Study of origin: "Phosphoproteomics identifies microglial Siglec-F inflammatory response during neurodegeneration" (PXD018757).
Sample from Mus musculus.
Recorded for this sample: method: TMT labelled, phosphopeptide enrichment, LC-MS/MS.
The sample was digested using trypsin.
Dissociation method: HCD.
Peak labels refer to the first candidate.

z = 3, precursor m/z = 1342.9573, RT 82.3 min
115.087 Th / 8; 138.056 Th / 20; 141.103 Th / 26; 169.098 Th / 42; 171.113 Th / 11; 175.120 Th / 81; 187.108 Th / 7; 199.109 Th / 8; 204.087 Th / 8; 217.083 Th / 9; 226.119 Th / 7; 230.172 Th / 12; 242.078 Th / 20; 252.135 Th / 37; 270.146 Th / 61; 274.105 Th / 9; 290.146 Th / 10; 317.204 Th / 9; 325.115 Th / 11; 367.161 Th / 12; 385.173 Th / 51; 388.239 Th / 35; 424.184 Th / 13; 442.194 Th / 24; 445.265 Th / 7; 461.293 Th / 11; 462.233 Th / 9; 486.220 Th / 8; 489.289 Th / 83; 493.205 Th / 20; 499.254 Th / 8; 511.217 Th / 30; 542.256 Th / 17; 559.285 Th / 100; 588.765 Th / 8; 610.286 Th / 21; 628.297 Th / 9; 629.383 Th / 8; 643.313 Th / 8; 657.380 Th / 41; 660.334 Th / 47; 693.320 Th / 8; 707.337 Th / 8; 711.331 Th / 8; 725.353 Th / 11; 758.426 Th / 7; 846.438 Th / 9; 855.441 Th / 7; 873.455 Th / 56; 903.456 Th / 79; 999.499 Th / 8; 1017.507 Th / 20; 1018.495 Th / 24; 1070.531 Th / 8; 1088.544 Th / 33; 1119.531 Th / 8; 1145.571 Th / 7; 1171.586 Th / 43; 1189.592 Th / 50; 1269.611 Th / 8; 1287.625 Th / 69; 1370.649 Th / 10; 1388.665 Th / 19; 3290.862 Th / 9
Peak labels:
* 141.103 = int. PA-CO
* 169.098 = int. PA
* 171.113 = int. TP-CO
* 175.120 = y1
* 187.108 = int. SV
* 199.109 = int. TP
* 217.083 = int. TD
* 230.172 = whole tag
* 252.135 = int. ATP-H2O
* 270.146 = int. ATP
* 274.105 = int. TDG
* 290.146 = y2
* 317.204 = b1
* 385.173 = int. PATD
* 388.239 = b2
* 442.194 = int. PATDG
* 461.293 = a3
* 462.233 = y4
* 489.289 = b3
* 542.256 = y5-NH3
* 559.285 = y5
* 629.383 = a5
* 643.313 = y6-NH3
* 657.380 = b5
* 660.334 = y6
* 758.426 = b6
* 846.438 = y8
* 855.441 = b7-H2O
* 873.455 = b7
* 903.456 = y9
* 999.499 = b9-H2O
* 1017.507 = b9
* 1070.531 = b10-H2O
* 1088.544 = b10
* 1119.531 = y11
* 1171.586 = b11-H2O
* 1189.592 = b11
* 1269.611 = y13-H2O
* 1287.625 = y13
* 1370.649 = y14-H2O
* 1388.665 = y14
Best candidate: [TMT6plex]-SATPATDGSATPATDGSVT[Phospho]PATDGSITPATDGSVTPATDR
Probability: 45%
Runners-up: [TMT6plex]-SATPATDGSATPATDGSVTPATDGS[Phospho]ITPATDGSVTPATDR, probability 15%; [TMT6plex]-SATPATDGSATPATDGS[Phospho]VTPATDGSITPATDGSVTPATDR, probability 15%; [TMT6plex]-SATPATDGSATPAT[Phospho]DGSVTPATDGSITPATDGSVTPATDR, probability 10%; other, probability 15%
The doubt is over which residue is modified.